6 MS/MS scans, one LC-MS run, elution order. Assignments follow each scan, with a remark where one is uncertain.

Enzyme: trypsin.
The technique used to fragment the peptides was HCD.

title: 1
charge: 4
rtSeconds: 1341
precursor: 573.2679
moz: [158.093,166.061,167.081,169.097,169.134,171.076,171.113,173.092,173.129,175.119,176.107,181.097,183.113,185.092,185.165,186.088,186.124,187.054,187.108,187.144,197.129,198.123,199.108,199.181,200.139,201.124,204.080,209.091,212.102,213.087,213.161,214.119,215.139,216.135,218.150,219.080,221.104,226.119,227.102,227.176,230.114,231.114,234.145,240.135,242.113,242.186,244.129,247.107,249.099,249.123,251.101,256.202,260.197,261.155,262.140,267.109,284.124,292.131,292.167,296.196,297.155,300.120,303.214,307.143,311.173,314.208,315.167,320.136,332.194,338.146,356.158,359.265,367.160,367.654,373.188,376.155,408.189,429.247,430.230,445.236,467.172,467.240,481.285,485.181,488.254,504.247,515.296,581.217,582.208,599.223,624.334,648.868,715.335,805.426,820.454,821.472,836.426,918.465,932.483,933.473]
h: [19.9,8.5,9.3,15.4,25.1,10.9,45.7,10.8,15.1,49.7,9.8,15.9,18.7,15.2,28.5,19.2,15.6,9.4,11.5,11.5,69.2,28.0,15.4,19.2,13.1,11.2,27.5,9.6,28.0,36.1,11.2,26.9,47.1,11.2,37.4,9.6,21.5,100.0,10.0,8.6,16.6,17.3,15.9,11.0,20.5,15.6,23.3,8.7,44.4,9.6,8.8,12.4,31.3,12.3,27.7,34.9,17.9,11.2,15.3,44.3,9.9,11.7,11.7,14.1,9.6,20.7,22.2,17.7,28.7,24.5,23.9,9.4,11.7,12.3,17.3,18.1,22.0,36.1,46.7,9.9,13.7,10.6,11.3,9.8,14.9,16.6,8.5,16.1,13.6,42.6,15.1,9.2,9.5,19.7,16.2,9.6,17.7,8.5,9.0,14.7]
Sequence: EHAM(ox)NPTPQFTSPDYKPAN(deam)K [0.35]; alternatively something unlisted [0.65]
Fragment matches: 430.230 y4, 249.099 b2-H2O, 599.223 b5, 267.109 b2, 262.140 y2, 338.146 b3, 244.129 y2-H2O, 315.167 y3-H2O, 836.426 y7, 320.136 b3-H2O, 581.217 b5-H2O, 933.473 y8, 467.172 b4-H2O, 582.208 b5-NH3, 300.120 b5++, 467.240 y8++, 485.181 b4

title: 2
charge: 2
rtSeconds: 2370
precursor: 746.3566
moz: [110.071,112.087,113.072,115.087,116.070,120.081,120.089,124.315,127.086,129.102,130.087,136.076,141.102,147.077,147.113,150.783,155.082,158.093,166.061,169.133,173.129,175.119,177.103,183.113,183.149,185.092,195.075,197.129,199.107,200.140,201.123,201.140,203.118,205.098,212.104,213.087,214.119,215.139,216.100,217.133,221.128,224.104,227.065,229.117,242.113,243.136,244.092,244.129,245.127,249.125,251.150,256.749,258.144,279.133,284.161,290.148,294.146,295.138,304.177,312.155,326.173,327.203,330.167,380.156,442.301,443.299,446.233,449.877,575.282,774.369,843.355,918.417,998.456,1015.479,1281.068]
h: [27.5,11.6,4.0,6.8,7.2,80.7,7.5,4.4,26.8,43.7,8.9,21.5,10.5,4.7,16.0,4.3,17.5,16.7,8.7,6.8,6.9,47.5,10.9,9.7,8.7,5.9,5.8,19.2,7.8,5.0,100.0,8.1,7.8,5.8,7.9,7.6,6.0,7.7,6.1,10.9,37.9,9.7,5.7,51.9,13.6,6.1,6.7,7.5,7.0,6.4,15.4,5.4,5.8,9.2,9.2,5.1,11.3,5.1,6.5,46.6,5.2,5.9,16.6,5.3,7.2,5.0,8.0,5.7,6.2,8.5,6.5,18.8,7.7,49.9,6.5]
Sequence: DLTFPGSAQEVD(cam)R [0.45]; alternatively DLTFPGSAQE(cam)VDR [0.25]; alternatively something unlisted [0.30]
The doubt is over which residue is modified.
Fragment matches for the leading candidate: 201.123 a2, 120.081 immonium F, 229.117 b2, 1015.479 y9, 175.119 y1, 312.155 b3-H2O, 221.128 internal-TF-CO, 127.086 internal-PG-CO, 197.129 internal-LT-H2O, 918.417 y8, 155.082 internal-PG, 158.093 y1-NH3, 330.167 b3, 242.113 internal-PGS, 112.087 immonium R-NH3, 217.133 internal-FP-CO, 224.104 internal-PGS-H2O, 774.369 y6, 446.233 y3, 998.456 y9-NH3, 215.139 internal-LT, 245.127 internal-FP, 249.125 internal-TF, 575.282 y4

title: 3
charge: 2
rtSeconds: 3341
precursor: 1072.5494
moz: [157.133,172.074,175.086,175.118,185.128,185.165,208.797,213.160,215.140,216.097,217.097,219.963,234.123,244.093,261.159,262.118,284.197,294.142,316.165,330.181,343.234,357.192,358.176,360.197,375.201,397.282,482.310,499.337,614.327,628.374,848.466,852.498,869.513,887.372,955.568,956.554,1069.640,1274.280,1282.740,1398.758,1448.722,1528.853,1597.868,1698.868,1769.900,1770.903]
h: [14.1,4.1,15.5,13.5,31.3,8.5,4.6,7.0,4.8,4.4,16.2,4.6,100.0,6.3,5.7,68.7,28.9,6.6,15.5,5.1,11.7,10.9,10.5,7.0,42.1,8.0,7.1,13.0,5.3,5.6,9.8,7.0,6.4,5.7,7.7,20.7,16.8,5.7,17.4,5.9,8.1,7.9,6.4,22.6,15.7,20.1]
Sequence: NFLAGDEDNVISQIQ(deam)RPVK [0.95]
Fragment matches: 234.123 a2, 262.118 b2, 375.201 b3, 185.128 internal-LA, 1698.868 y15, 956.554 y8, 1770.903 y16 13C, 1282.740 y11, 1069.640 y9, 1769.900 y16, 157.133 internal-LA-CO, 499.337 y4, 343.234 y3, 357.192 b3-H2O, 358.176 b3-NH3, 185.165 internal-VI-CO, 482.310 y4-NH3, 213.160 internal-VI, 852.498 y7-NH3, 869.513 y7, 244.093 internal-AGD, 261.159 internal-FL, 628.374 y5, 216.097 internal-SQ

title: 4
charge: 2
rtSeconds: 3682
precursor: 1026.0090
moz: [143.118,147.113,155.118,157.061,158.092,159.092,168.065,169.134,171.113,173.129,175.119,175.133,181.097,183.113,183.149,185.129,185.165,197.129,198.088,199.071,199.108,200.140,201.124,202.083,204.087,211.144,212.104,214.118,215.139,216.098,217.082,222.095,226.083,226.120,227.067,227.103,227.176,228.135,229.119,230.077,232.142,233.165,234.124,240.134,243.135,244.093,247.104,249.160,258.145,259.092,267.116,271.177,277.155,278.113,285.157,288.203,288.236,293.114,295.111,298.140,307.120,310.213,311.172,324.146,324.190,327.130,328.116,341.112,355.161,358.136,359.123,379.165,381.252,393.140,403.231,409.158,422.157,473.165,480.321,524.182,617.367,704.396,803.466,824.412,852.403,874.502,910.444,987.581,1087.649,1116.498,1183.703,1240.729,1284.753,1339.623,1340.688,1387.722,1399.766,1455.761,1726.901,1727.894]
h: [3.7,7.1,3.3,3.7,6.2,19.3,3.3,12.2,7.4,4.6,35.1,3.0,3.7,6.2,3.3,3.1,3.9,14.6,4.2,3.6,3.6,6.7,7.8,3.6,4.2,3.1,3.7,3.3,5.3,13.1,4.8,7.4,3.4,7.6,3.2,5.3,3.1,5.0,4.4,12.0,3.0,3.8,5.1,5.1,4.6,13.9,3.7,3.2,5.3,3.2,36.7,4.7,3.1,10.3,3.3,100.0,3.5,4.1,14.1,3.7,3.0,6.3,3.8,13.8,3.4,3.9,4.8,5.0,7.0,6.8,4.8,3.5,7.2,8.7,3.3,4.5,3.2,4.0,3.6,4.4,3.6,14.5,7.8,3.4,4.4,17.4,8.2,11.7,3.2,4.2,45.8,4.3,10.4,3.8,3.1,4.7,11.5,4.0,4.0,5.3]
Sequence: MYNDQDTPVIAVSLTDIR [0.99]
Fragment matches: 288.203 y2, 1183.703 y11, 267.116 a2, 175.119 y1, 874.502 y8, 197.129 internal-PV, 704.396 y6, 295.111 b2, 244.093 internal-DQ, 216.098 internal-DQ-CO, 169.134 internal-PV-CO, 230.077 internal-ND, 987.581 y9, 1399.766 y13, 1284.753 y12, 278.113 internal-YN, 393.140 internal-YND, 201.124 internal-SL, 803.466 y7, 171.113 internal-AV, 381.252 internal-PVIA, 358.136 internal-NDQ, 310.213 internal-PVI, 183.113 internal-SL-H2O, 158.092 y1-NH3, 258.145 internal-AVS, 215.139 internal-LT, 240.134 internal-AVS-H2O, 217.082 internal-DT, 271.177 y2-NH3, 173.129 internal-SL-CO, 409.158 b3, 524.182 b4, 229.119 internal-DI, 473.165 internal-NDQD, 181.097 internal-TP-H2O, 143.118 internal-AV-CO, 199.071 internal-DT-H2O, 480.321 internal-PVIAV, 617.367 y5, 202.083 internal-ND-CO, 199.108 internal-TP, 403.231 y3, 185.129 internal-IA

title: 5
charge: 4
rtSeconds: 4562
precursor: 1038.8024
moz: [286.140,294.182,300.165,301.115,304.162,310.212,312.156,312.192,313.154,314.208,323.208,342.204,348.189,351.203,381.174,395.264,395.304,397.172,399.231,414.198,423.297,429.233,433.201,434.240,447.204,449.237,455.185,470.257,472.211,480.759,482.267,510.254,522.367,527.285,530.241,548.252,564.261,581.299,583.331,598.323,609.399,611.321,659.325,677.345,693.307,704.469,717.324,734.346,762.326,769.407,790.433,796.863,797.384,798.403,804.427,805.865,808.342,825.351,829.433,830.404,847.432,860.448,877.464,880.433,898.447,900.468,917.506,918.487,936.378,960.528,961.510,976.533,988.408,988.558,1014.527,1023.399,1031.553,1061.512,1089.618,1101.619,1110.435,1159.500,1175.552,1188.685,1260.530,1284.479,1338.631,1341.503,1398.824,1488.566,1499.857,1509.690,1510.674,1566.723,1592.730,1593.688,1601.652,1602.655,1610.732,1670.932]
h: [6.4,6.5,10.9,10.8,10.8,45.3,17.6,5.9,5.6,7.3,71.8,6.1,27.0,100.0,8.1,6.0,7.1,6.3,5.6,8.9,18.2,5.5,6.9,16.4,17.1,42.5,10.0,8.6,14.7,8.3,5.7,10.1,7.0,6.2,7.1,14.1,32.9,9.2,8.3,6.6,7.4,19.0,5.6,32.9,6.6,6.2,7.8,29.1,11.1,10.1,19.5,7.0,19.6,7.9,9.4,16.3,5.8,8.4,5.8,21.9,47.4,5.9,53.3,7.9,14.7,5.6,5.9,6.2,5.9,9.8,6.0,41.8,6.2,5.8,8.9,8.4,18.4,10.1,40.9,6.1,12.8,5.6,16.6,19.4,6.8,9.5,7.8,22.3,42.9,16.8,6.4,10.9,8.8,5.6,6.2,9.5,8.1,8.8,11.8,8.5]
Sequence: YVK(carb)QGDLIAIPPGVPYWTYNYGNTPLVIVSLLDTSNK [0.90]
Fragment matches: 351.203 internal-PPGV, 877.464 y8, 847.432 b7, 310.212 internal-PLV, 1398.824 y13, 449.237 y4, 976.533 y9, 1089.618 y10, 564.261 y5, 677.345 y6, 734.346 b6, 348.189 y3, 830.404 b7-NH3, 790.433 y7, 1188.685 y11, 611.321 internal-PPGVPY, 1031.553 b9, 423.297 internal-PLVI, 447.204 internal-PYW, 434.240 b3, 548.252 internal-PYWT, 301.115 internal-QGD, 1014.527 b9-NH3, 414.198 internal-QGDL, 1670.932 y16, 480.759 b8++, 717.324 b6-NH3, 609.399 internal-PLVIVS, 314.208 internal-SLL, 522.367 internal-PLVIV, 294.182 internal-TPL-H2O, 286.140 internal-GDL, 1499.857 y14, 342.204 internal-DLI, 395.264 internal-IAIP, 312.192 internal-TPL, 917.506 y17++, 313.154 internal-NTP, 429.233 internal-SLLD

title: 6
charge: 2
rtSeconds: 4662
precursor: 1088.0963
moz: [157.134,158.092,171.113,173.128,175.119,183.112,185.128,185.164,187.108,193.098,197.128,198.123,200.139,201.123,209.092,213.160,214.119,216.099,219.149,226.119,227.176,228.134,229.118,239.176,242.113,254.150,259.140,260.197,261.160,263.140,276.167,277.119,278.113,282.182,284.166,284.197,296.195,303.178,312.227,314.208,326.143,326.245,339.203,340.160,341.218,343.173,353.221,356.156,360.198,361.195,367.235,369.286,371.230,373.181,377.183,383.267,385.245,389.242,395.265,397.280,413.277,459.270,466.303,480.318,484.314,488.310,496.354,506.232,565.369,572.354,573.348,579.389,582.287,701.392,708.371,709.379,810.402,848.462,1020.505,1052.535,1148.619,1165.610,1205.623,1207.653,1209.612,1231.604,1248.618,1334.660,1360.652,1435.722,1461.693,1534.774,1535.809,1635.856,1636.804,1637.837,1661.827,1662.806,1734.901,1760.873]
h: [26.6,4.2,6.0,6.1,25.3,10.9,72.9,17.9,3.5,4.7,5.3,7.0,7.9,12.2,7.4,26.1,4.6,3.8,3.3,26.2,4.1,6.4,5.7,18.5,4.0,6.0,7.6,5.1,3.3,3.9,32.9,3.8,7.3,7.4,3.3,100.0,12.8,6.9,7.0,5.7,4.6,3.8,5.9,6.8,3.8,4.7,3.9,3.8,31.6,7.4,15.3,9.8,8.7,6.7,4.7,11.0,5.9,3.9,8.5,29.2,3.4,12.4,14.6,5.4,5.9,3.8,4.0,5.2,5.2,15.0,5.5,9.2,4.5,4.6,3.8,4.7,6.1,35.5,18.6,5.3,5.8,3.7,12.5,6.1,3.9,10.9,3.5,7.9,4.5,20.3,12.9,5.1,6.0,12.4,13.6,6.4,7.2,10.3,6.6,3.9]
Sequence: AIVIVTVNEGKGDFELVSQR with an M+1 precursor [0.55]; alternatively something unlisted [0.45]
Fragment matches: 284.197 b3, 185.128 b2, 397.280 b4, 157.134 a2, 175.119 y1, 1461.693 y13-NH3, 296.195 internal-IVT-H2O, 369.286 a4, 579.389 b6-H2O, 1661.827 y15-NH3, 312.227 internal-VIV, 303.178 y2, 373.181 y3-NH3, 314.208 internal-IVT, 158.092 y1-NH3, 496.354 b5, 1760.873 y16-NH3, 326.245 internal-IVI, 413.277 internal-VIVT